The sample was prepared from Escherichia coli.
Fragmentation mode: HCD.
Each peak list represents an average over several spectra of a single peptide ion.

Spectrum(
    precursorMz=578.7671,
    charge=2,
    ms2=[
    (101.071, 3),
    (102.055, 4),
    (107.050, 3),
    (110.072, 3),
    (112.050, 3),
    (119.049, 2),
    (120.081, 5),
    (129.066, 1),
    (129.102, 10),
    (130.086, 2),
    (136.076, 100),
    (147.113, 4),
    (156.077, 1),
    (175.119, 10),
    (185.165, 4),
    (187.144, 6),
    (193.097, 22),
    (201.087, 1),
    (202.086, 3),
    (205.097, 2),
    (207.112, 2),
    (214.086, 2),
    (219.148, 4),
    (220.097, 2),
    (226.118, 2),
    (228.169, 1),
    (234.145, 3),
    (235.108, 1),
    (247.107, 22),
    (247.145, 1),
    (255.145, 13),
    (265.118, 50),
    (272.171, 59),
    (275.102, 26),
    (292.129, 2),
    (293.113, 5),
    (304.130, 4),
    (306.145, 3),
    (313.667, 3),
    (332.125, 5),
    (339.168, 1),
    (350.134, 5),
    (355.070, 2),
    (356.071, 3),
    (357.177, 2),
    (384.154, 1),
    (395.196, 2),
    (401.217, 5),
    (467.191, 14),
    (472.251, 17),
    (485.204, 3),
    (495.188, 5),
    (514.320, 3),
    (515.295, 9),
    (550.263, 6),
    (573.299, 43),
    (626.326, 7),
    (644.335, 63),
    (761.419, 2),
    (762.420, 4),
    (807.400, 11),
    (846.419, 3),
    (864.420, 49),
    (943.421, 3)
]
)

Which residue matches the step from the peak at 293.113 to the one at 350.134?
The distance between the peaks is 57.021, which fits the residue mass of glycine (G), 57.021.

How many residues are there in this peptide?
10 residues in total.

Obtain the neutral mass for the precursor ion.
1155.520 Da, from (m/z − 1.00728) × 2.

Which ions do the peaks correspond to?
102.06: a1+; 136.08: Y immonium; 175.12: y1+; 201.09: AE internal; 207.11: YA-CO internal; 235.11: YA internal; 255.15: y2-NH3+; 265.12: a2+; 272.17: y2+; 275.10: b2-H2O+; 292.13: GYA internal; 293.11: b2+; 313.67: y6-H2O++; 332.13: b3-H2O+; 350.13: b3+; 384.15: YGY internal; 395.20: y7-H2O++; 401.22: y3+; 472.25: y4+; 495.19: b4-H2O+; 573.30: y5+; 626.33: y6-H2O+; 644.34: y6+; 807.40: y7+; 864.42: y8+

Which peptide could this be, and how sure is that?
  EYGYATAEPR [0.99]

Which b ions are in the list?
b2 and b3.

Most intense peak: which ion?
The m/z 136.076 peak is Y immonium, meaning the immonium ion of tyrosine.

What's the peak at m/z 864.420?
m/z 864.420 is y8+: the last 8 residues (GYATAEPR), charge 1+.

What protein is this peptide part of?
2-oxoglutarate dehydrogenase E1 component (sucA, P0AFG3), residues 668 to 677.